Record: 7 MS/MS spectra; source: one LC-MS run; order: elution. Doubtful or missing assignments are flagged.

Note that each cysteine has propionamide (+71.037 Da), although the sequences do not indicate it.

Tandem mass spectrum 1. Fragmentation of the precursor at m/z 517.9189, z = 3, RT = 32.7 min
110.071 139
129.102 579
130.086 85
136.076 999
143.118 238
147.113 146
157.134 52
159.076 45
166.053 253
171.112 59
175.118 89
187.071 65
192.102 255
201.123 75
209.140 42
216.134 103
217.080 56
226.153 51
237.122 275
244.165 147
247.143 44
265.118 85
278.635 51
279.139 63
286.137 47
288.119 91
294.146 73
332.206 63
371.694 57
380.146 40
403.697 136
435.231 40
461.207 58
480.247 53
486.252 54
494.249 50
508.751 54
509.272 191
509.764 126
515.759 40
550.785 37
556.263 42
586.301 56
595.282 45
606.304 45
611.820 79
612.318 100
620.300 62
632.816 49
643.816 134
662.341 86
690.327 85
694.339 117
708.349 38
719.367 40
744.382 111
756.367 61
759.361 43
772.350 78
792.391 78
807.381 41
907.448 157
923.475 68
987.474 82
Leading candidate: YTDAISKYESVM(+15.99)K with an M+1 precursor
Probability correct: 99%
Alternatives: n/a
Molecular formula: C68H107N15O24S
Monoisotopic mass: 1549.7334 Da
From protein: DnaJ homolog subfamily C member 3 (DNAJC3, Q27968)
Precursor neutral mass: 1550.735 Da (M+1 peak)
Matched peaks: 136.076: imm Y, 129.102: y(1)-H2O, 237.122: a(2), 147.113: y(1), 643.816: y(11) 2+, 694.339: y(12) 2+, 612.318: y(11)-CH4SO 2+ M+1, 288.119: internal TDA, 662.341: y(12)-CH4SO 2+, 265.118: b(2), 130.086: y(1)-NH3, 987.474: y(8), 611.820: y(11)-CH4SO 2+, 772.350: y(6), 294.146: y(2), 923.475: y(8)-CH4SO, 620.300: b(11)-H2O 2+, 586.301: y(10) 2+, 480.247: y(4), 494.249: y(8) 2+, 380.146: b(3), 708.349: y(6)-CH4SO, 550.785: y(9) 2+

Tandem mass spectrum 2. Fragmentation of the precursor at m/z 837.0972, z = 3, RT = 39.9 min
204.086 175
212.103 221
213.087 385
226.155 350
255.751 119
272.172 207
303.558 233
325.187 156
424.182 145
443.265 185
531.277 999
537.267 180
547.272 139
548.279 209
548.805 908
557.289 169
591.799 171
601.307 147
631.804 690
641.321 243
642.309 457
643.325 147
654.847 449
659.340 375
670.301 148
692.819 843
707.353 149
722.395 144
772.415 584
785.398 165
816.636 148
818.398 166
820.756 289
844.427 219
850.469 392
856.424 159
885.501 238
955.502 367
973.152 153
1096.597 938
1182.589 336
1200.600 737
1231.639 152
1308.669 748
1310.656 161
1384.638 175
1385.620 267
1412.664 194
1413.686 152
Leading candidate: YKENHLAVSSAPDPNLIQPSAEK with an M+1 precursor
Probability correct: 90%
Alternatives: n/a
Molecular formula: C110H174N30O37
Monoisotopic mass: 2507.2656 Da
From protein: Cordon-bleu WH2 repeat protein like 1 (COBLL1, A0A3Q1NNE9)
Precursor neutral mass: 2508.270 Da (M+1 peak)
Matched peaks: 531.277: y(5), 1096.597: y(10), 548.805: y(10) 2+, 1308.669: y(12), 1200.600: b(11), 772.415: y(7), 642.309: y(6)-NH3, 654.847: y(12) 2+, 213.087: internal PD, 659.340: y(6), 955.502: b(8), 1182.589: b(11)-H2O, 641.321: y(6)-H2O, 885.501: y(8), 212.103: internal PN, 1412.664: b(13), 537.267: internal PDPNL, 591.799: b(11)-H2O 2+, 785.398: b(6), 856.424: b(7), 325.187: internal PNL, 424.182: internal PDPN

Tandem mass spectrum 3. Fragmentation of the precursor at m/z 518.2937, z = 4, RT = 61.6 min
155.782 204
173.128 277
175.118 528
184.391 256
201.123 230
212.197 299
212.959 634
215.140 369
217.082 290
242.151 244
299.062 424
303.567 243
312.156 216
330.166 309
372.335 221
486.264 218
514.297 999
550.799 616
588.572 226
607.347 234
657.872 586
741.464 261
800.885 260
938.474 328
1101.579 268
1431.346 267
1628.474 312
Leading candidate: LSEIQALTLTEEKVPLER with an M+1 precursor
Probability correct: 90%
Alternatives: n/a
Molecular formula: C91H157N23O31
Monoisotopic mass: 2068.1416 Da
From protein: Protein arginine methyltransferase NDUFAF7, mitochondrial (NDUFAF7, Q2KHV5)
Precursor neutral mass: 2069.146 Da (M+1 peak)
Matched peaks: 514.297: y(4), 550.799: y(9) 2+, 657.872: y(11) 2+, 175.118: y(1), 215.140: internal LT, 330.166: b(3), 217.082: internal SE, 173.128: a(2), 741.464: y(6), 242.151: internal IQ, 607.347: y(10) 2+, 201.123: b(2), 312.156: b(3)-H2O

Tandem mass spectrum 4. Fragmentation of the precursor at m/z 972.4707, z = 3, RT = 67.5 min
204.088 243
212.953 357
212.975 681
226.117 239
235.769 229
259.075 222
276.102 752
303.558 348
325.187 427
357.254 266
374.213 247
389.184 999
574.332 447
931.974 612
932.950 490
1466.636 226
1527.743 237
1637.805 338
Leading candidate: M(+15.99)QLASFLEDPQYQDQYSLHTEIIK with an M+2 precursor
Probability correct: 60%
Alternatives: n/a
Precursor neutral mass: 2914.390 Da (M+2 peak)
Matched peaks: 389.184: b(3), 276.102: b(2), 931.974: y(15) 2+, 325.187: b(3)-CH4SO, 1637.805: y(13), 259.075: b(2)-NH3

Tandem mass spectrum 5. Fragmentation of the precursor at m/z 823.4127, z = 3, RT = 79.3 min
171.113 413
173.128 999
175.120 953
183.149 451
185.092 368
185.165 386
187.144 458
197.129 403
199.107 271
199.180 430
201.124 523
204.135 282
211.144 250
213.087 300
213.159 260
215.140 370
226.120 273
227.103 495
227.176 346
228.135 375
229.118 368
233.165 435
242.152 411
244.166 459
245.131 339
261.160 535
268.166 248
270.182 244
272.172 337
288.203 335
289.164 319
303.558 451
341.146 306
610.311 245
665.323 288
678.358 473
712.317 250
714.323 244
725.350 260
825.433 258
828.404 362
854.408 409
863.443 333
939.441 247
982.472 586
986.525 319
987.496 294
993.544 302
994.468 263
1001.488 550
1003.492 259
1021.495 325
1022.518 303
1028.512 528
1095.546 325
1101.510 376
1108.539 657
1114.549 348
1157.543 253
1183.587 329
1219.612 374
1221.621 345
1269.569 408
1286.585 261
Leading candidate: LHNVFNEFLMLSNTQFIENR with an M+2 precursor
Probability correct: 90%
Alternatives: n/a
Molecular formula: C111H168N30O32S
Monoisotopic mass: 2465.2162 Da
Precursor neutral mass: 2467.216 Da (M+2 peak)
Matched peaks: 175.120: y(1), 1108.539: y(9), 1001.488: b(8), 678.358: y(5), 854.408: b(7), 1114.549: b(9), 1221.621: y(10), 1021.495: y(8), 289.164: y(2), 1003.492: y(8)-H2O

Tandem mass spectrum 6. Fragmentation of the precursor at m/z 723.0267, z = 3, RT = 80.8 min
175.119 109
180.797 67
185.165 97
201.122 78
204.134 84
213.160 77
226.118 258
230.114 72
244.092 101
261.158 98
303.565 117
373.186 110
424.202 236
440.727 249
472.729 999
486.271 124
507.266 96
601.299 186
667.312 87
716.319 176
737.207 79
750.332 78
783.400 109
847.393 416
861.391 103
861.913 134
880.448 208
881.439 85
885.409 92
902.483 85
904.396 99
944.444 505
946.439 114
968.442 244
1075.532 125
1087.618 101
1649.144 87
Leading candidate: VLPQFLDDFFPPQDVM(+15.99)NK with an M+1 precursor
Probability correct: 90%
Alternatives: n/a
Molecular formula: C101H148N22O29S
Monoisotopic mass: 2165.0503 Da
From protein: Huntingtin (HTT, E1B8E7)
Precursor neutral mass: 2166.058 Da (M+1 peak)
Matched peaks: 472.729: y(8) 2+, 944.444: y(8), 847.393: y(7), 226.118: internal PQ, 440.727: y(8)-CH4SO 2+, 968.442: y(16)-H2O 2+, 424.202: y(7) 2+, 880.448: y(8)-CH4SO, 601.299: internal PQFLD, 716.319: internal PQFLDD, 1075.532: b(9), 486.271: internal LPQF, 373.186: internal PQF, 783.400: y(7)-CH4SO, 244.092: internal QD, 261.158: y(2), 185.165: a(2), 507.266: y(4), 750.332: y(6), 213.160: b(2)

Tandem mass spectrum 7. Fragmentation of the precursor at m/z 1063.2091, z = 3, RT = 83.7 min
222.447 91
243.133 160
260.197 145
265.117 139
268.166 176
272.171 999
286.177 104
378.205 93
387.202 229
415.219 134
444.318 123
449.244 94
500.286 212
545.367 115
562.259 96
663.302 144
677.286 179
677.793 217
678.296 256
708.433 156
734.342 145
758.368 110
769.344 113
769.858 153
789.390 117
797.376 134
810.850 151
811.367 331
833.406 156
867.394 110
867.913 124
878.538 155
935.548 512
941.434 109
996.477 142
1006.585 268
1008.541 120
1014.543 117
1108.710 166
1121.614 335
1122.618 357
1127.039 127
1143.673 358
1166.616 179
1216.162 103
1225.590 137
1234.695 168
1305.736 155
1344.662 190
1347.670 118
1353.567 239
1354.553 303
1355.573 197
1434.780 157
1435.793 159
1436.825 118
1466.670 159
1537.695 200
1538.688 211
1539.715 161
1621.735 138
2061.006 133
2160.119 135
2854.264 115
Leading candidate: LAELM(+15.99)EQHQEELATIEALDAGAVYTLALK with an M+1 precursor
Probability correct: 60%
Alternatives: LAELM(+15.99)EQ(+0.98)HQEELATIEALDAGAVYTLALK [15%]; LAELM(+15.99)EQHQ(+0.98)EELATIEALDAGAVYTLALK [10%]
From protein: 10-formyltetrahydrofolate dehydrogenase (ALDH1L1, E1BMG9)
Precursor neutral mass: 3186.605 Da (M+1 peak)
Matched peaks (first sequence): 935.548: y(9), 1122.618: y(11) M+1, 1121.614: y(11), 811.367: b(14)-H2O 2+, 1006.585: y(10), 678.296: b(11) 2+ M+1, 677.793: b(11) 2+, 1538.688: b(13), 1234.695: y(12), 1435.793: y(14) M+1, 1434.780: y(14), 708.433: y(6), 878.538: y(8), 1305.736: y(13), 769.858: b(13) 2+, 734.342: b(12) 2+, 260.197: y(2), 1621.735: b(14)-H2O, 415.219: internal ELAT, 867.913: b(15)-H2O 2+, 444.318: y(4), 545.367: y(5), 941.434: b(16) 2+, 286.177: a(3)

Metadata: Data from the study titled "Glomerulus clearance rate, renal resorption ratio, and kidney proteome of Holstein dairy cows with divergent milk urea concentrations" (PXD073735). The sample was prepared from Bos taurus. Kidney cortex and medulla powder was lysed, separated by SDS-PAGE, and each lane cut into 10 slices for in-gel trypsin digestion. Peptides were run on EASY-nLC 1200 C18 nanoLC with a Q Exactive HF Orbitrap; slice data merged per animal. Sample details: strain: German Holstein; material: kidney cortex and medulla; medium: total mixed ration, 15% crude protein. Digested with trypsin. The peptides were measured on Q Exactive HF.